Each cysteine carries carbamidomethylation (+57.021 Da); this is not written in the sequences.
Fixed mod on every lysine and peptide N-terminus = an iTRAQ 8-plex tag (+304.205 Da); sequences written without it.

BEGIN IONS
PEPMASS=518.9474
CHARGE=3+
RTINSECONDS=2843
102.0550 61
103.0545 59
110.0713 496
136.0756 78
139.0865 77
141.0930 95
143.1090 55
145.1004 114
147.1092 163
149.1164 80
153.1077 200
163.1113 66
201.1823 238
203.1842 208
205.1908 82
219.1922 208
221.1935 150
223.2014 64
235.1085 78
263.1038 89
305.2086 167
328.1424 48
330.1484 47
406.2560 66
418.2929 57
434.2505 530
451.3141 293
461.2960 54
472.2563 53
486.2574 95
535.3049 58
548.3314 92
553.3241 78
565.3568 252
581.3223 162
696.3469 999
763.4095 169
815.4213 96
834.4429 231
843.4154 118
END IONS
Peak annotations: y1 +K = 451.3141, y2 +N = 565.3568, b1 +E = 434.2505, b2 +F = 581.3223, b3 +D = 696.3469, b4 +F = 843.4154, y2-NH3 = 548.3314, a1 = 406.2560, a2 = 553.3241, a4 = 815.4213, imm. E = 102.0550, tag ion = 305.2086
Candidate: EFDFFNK 99%
Modifications: only the fixed ones; Molecular formula: C60[13C]14H107N15[15N]2O19; Calculated monoisotopic mass: 1553.8340 Da; Error: -8.7 ppm; Explained intensity: 46%; Bond coverage: 6 of 6; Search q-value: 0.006

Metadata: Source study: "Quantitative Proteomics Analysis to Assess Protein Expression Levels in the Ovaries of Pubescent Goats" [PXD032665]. The sample originates from Capra hircus. Experimental condition: strain: Anhui white goat; material: ovary; itraq mix: prepubertal and pubertal ovaries. Protease: trypsin. The peptides were measured on Q Exactive HF.